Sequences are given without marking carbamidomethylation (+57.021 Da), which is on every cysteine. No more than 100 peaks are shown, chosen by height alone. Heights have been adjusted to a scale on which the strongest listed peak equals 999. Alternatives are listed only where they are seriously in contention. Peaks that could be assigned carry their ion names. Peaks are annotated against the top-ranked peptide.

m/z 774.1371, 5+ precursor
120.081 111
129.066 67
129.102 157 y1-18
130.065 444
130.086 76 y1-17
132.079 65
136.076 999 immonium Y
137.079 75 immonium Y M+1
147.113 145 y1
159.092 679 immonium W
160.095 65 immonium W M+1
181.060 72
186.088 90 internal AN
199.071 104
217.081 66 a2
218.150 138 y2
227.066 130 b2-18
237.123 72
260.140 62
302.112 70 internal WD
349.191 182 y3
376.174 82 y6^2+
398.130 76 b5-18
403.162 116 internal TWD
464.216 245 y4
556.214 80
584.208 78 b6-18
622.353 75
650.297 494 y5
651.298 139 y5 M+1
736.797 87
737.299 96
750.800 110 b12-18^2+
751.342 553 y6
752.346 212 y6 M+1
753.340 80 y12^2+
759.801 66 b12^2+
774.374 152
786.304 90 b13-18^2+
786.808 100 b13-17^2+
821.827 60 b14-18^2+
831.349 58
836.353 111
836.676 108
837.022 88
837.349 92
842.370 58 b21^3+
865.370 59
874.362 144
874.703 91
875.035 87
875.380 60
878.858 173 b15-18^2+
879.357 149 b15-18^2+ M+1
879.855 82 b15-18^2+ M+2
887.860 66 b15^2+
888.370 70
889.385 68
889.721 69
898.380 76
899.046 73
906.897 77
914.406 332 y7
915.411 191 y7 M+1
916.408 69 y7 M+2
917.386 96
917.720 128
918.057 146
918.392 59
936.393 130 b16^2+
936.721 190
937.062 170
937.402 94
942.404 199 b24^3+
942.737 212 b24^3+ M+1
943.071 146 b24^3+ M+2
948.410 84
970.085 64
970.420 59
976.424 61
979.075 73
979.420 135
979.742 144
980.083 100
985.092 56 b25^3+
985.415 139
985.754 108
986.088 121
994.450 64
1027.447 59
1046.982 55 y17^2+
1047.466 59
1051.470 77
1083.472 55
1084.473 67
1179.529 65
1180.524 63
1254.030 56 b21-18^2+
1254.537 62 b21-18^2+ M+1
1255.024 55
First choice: EDGGGWWYNRCHAANPNGRYYWGGQYTWDMAK - good
Calculated mass: 3865.6328 Da
Cleavages seen: 13 of 31
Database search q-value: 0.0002
Source protein: Fibrinogen beta chain (FGB, P02675)
Order not fixed by the main ion series: E1-H12, A13-N15, N17-Y20, W22-G24

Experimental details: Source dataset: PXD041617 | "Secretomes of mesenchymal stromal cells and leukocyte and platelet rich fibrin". The specimen is from Homo sapiens. The sample: material: L-PRF conditioned medium; extract: conditioned medium, 3 kDa ultrafiltration. The protein sample was treated with trypsin for digestion. Setup: LTQ Orbitrap Elite, HCD.